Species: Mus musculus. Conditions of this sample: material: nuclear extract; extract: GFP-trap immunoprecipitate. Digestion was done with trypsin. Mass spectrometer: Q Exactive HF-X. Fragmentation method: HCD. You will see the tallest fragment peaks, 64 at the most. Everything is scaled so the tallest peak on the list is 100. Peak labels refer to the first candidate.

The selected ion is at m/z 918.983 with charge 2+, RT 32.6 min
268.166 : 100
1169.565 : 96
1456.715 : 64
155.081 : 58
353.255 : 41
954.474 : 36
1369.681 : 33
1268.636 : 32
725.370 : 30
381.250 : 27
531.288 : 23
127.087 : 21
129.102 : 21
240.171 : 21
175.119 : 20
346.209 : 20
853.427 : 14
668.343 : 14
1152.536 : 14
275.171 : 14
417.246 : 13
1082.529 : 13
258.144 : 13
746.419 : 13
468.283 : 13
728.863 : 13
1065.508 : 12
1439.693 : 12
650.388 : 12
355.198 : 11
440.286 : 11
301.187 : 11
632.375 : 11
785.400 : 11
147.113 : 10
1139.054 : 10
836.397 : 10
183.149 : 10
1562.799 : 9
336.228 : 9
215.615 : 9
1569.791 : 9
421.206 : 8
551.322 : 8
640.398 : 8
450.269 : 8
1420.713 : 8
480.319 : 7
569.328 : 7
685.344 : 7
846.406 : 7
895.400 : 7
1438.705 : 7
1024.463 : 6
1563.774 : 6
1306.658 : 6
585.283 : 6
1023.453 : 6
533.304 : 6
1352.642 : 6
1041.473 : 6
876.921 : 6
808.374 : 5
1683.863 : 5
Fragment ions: 147.11 -> y1; 275.17 -> y2; 346.21 -> y3; 417.25 -> y4; 531.29 -> y5; 668.34 -> y6; 725.37 -> y7; 853.43 -> y8; 954.47 -> y9; 1082.53 -> y10; 1169.57 -> y11; 585.28 -> y11²⁺; 1268.64 -> y12; 1369.68 -> y13; 685.34 -> y13²⁺; 1456.72 -> y14; 728.86 -> y14²⁺; 1569.79 -> y15; 785.40 -> y15²⁺; 155.08 -> b2; 268.17 -> b3; 381.25 -> b4; 468.28 -> b5; 569.33 -> b6; 1420.71 -> b14; 1562.80 -> b16; 129.10 -> y1-H2O; 258.14 -> y2-NH3; 836.40 -> y8-NH3; 1065.51 -> y10-NH3; 1152.54 -> y11-NH3; 1352.64 -> y13-NH3; 1438.71 -> y14-H2O; 1439.69 -> y14-NH3; 450.27 -> b5-H2O; 551.32 -> b6-H2O; 650.39 -> b7-H2O; 127.09 -> a2; 240.17 -> a3; 353.26 -> a4; 440.29 -> a5
Top hit: GPLLSTVSQTQGHNAAQK - very strong, 99%
PTMs: none
Molecular formula: C77H129N25O27
Explained intensity: 82%
Bonds covered: 16 of 17
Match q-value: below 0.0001
From protein: Kinesin-like protein (Kifc5b, E9PUA5)
Protein's organism: Mus musculus
Order taken from the database: G1-P2